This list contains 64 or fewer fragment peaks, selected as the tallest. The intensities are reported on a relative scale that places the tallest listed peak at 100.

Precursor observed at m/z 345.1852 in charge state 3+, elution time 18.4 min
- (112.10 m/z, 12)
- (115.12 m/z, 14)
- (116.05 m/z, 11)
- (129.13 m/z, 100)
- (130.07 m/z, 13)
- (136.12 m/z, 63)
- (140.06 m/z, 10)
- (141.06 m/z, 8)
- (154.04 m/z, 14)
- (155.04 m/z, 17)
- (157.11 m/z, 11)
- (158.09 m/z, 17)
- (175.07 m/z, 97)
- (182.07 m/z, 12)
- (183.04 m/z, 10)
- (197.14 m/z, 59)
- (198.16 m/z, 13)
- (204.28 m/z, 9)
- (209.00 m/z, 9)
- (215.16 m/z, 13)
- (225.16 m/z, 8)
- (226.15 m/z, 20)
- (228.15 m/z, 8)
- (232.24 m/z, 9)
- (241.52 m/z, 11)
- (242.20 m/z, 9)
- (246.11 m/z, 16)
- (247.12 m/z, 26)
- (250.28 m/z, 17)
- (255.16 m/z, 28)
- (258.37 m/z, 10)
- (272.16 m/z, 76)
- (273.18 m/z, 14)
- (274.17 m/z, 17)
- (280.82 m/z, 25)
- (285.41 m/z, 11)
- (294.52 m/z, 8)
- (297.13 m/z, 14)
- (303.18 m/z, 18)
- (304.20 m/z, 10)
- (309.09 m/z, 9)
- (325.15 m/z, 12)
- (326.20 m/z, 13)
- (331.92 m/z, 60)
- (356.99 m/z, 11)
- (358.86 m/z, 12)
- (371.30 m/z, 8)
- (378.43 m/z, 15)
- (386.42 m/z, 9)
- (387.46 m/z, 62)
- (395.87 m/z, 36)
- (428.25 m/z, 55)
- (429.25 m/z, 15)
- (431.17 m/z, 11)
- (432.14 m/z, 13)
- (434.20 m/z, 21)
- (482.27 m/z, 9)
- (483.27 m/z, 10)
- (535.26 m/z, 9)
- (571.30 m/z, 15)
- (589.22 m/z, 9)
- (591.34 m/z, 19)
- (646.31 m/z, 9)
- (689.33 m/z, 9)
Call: QADKYGVPR
Estimated confidence: very high
Modifications: none | Elemental formula: C45H72N14O14 | Calculated mass: 1032.5352 Da | Precursor mass error: -1.4 ppm | Intensity explained: 31% | Cleavages seen: 5 of 8 | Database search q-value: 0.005 | Order not shown by the fragments: Q1-K4
Marked peaks: y1 at 175.07, y2 at 272.16, immonium Y at 136.12, b6^2 at 331.92, y4 at 428.25, y5 at 591.34, y4 iso1 at 429.25, b2-H2O at 182.07, y3 at 371.30

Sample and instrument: Species listed for the study: Rhizobium sp. Leaf68 and Sphingomonas sp. Leaf257. Cleaved with trypsin. Mass spectrometer: Orbitrap Fusion. Fragmentation method: HCD. The fragment scans are low resolution (about ±0.5 m/z).